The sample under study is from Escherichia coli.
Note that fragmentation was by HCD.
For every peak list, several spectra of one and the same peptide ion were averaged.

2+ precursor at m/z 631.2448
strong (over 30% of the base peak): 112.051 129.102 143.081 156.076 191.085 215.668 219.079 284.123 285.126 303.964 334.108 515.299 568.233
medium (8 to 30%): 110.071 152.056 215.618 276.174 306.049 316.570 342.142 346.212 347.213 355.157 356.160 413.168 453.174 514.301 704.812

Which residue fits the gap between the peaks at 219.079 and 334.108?
gap=115.029; residue=aspartate (D); residue mass=115.027

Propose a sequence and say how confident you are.
* SMDMTQPEGEH | confident

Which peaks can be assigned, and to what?
110.071: imm(H); 156.076: y1; 191.085: a2; 219.079: b2; 284.123: int. PEG; 285.126: y2; 334.108: b3; 342.142: y3; 355.157: int. QPE; 413.168: int. PEGE; 453.174: y4-H2O; 568.233: y5

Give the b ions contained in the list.
b2 and b3.

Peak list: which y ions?
y1, y2, y3 and y5.